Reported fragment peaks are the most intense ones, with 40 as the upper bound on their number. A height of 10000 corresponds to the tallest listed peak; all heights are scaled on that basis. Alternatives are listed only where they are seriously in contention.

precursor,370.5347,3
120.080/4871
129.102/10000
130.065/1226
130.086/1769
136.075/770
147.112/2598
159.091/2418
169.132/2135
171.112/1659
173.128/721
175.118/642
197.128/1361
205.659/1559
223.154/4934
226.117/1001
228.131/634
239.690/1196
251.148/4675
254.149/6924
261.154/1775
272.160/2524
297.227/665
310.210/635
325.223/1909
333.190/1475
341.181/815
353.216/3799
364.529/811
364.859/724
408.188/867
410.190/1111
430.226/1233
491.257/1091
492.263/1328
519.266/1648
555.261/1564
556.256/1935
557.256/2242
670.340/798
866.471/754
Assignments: 147.112 (y1 +K) | 333.190 (y2 +W) | 519.266 (y3 +W) | 430.226 (y6^2 +PDK) | 251.148 (b2 +HI) | 129.102 (y1-H2O) | 130.086 (y1-NH3) | 223.154 (a2) | 364.529 (p-H2O^3) | 364.859 (p-NH3^3) | 341.181 (int PDK) | 159.091 (W immonium)
ID: HIPDKWWK, probability 98%
Precursor error: +0.4 ppm
Bond coverage: 4 of 7
From protein: ATP-dependent helicase wrn-1 (wrn-1, Q19546)
Location: 687-694
Measured neutral mass: 1108.582 Da

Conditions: Taxonomy: Caenorhabditis elegans. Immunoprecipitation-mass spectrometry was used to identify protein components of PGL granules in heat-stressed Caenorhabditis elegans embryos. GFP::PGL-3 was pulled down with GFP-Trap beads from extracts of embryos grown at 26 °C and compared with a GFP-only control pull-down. The sample: material: embryos; treatment: heat stress (26 °C); extract: GFP-Trap immunoprecipitation. The sample was digested using trypsin. These are HCD spectra acquired on Orbitrap Exploris 480.